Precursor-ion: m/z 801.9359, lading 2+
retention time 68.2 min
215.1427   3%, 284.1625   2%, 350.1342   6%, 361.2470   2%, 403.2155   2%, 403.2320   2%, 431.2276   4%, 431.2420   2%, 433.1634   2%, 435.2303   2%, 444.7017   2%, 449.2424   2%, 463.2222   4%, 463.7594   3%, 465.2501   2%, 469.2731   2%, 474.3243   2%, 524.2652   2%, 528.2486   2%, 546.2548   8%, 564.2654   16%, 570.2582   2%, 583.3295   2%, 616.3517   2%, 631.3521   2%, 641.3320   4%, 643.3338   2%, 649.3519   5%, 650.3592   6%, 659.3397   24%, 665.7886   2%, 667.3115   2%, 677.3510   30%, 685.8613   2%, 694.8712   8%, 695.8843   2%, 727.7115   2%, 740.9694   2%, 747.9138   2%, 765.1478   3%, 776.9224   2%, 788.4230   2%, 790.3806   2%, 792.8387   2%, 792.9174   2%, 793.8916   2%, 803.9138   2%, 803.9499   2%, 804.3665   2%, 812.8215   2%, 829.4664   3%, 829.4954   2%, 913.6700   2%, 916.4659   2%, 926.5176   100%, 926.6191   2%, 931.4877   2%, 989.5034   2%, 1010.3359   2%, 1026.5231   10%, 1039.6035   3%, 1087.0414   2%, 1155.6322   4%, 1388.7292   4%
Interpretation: TISFDIPPQ[Deamidated]EILTK 95%
Mods: deamidation on Q9
Cleavages seen: 7 of 13
Taxon: Bos taurus
Peaks accounted for: b2+ = 215.1427 | b3-H2O+ = 284.1625 | int SFD = 350.1342 | y3+ = 361.2470 | b4-H2O+ = 431.2276 | b4+ = 449.2424 | int ISFD = 463.2222 | y8++ = 463.7594 | y4+ = 474.3243 | b5-H2O+ = 546.2548 | b5+ = 564.2654 | a6+ = 649.3519 | b6-H2O+ = 659.3397 | b6+ = 677.3510 | y12-H2O++ = 685.8613 | y12++ = 694.8712 | precursor-H2O++ = 792.9174 | y7+ = 829.4664 | y8+ = 926.5176 | y9+ = 1039.6035 | y12+ = 1388.7292

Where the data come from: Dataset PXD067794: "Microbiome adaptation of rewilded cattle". Origin (species): Bos taurus. Sample conditions: material: feces; setting: rewilded free-ranging herd, forest and coastal foraging; extract: microbial cell protein, in-gel tryptic digest. The sample was digested using trypsin. Acquisition was done on timsTOF Pro.